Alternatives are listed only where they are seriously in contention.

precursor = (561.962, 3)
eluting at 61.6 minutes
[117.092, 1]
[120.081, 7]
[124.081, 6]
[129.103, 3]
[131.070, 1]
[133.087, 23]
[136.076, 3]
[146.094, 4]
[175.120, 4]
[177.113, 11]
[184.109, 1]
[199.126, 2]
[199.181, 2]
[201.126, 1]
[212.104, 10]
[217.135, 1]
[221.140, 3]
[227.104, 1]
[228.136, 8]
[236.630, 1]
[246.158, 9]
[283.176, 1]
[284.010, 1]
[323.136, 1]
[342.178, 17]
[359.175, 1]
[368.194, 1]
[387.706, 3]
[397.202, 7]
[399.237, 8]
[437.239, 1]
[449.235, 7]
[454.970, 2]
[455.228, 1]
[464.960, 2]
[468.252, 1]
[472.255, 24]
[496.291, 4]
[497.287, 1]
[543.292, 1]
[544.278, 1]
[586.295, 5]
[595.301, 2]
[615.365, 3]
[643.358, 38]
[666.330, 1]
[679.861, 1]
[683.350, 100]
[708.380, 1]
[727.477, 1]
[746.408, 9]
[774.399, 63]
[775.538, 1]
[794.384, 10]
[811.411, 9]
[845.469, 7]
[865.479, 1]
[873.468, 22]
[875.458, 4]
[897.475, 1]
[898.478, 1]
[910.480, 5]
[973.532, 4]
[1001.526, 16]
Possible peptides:
* RLEPFMVQPNPEAR 99%
Calculated mass: 1682.8563 Da | Intensity explained: 81% | Backbone bonds with an ion: 10 of 13 | Source protein: Tubby-related protein 3 (TULP3, O75386) | Taxon: Homo sapiens | Precursor neutral mass: 1682.864 Da
Fragment assignments: y1+ = 175.120, y2+ = 246.158, y4+ = 472.255, y4++ = 236.630, y5+ = 586.295, y6+ = 683.350, y6++ = 342.178, y7+ = 811.411, y8+ = 910.480, b3+ = 399.237, b4+ = 496.291, b5+ = 643.358, b6+ = 774.399, b6++ = 387.706, b7+ = 873.468, b7++ = 437.239, b8+ = 1001.526, y4-NH3+ = 455.228, y6-NH3+ = 666.330, y7-NH3+ = 794.384, y7-H2O++ = 397.202, a5+ = 615.365, a6+ = 746.408, a7+ = 845.469, a8+ = 973.532, internal PN-CO = 184.109, internal PN = 212.104, internal EP = 227.104, internal VQ = 228.136, internal MVQ = 359.175, immonium F = 120.081

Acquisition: The sample under study is from Homo sapiens. Proteins were digested with trypsin. The method of fragmentation was HCD.